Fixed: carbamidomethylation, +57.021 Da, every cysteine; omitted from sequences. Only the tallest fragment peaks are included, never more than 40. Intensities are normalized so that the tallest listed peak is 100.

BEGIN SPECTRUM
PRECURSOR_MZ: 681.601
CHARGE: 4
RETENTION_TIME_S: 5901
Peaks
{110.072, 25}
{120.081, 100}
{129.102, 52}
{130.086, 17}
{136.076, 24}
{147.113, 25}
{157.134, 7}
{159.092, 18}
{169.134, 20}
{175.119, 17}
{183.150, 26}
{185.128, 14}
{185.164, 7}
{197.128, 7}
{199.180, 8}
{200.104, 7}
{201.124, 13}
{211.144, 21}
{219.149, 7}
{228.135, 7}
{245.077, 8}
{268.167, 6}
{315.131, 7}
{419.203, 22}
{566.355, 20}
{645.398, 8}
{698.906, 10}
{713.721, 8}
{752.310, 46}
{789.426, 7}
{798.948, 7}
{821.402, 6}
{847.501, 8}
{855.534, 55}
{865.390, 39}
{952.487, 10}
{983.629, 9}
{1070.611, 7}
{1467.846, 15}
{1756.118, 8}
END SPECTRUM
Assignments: 147.113 = y1 +K; 645.398 = y6; 855.534 = y8 +PI; 983.629 = y9 +K; 698.906 = y13++; 1467.846 = y14 +A; 798.948 = y15++ +E; 200.104 = b2 +AQ; 752.310 = b6; 865.390 = b7 +I; 129.102 = y1-H2O; 130.086 = y1-NH3; 183.150 = int. PI-CO; 201.124 = int. IS; 211.144 = int. PI; 228.135 = int. QV; 245.077 = int. DE; 315.131 = int. GEQ; 110.072 = immonium H; 120.081 = immonium F; 159.092 = immonium W
Sequences that fit: {"AQWHNDIFDEAGEQVKPISGLQLK": "90%"}
PTMs: none
Chemical formula: C122H187N33O38
Share of listed intensity explained: 71%
Bonds covered: 10 of 23
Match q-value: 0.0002
From protein: Sex-regulated protein janus-A (100576467, A0A7M7G9V0)

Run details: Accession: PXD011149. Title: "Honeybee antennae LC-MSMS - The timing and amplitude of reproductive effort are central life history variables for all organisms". The analysed material came from Apis mellifera. The digest was prepared with trypsin. The data come from Q Exactive.